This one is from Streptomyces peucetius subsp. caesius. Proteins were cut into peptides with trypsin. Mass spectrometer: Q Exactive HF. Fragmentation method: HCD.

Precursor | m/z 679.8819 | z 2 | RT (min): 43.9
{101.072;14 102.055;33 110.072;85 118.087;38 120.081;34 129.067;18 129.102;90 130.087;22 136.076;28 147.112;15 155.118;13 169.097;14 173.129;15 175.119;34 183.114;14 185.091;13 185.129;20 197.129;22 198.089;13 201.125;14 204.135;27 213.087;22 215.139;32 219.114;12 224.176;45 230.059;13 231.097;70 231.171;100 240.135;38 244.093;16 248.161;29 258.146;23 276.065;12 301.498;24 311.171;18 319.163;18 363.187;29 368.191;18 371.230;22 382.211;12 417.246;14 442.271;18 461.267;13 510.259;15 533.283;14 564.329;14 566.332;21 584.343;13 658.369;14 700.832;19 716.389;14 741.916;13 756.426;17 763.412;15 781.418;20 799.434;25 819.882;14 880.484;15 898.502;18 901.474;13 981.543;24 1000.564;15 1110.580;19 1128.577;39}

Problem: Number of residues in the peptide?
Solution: Number of residues: 14.

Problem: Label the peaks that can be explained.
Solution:
ion	m/z
y1 +V	118.087
y2 +L	231.171
y4 +TE	461.267
b2 +EK	258.146
b3 +I	371.230
b4 +A	442.271
b6 +AA	584.343
b9 +GGT	799.434
b10 +V	898.502
b2-H2O	240.135
b6-H2O	566.332
b9-H2O	781.418
b10-H2O	880.484
b11-H2O	981.543
b12-H2O	1110.580
a1	102.055

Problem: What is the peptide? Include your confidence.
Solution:
#1 EKIAAAGGTVTELV 0.99

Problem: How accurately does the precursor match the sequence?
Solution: The calculated m/z comes out at 679.8799, for an error of +2.9 ppm.

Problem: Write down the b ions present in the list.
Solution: b2, b3, b4, b6, b9 and b10.

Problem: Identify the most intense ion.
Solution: The ion at m/z 231.171 is y2, corresponding to the last 2 residues (LV), charge 1+.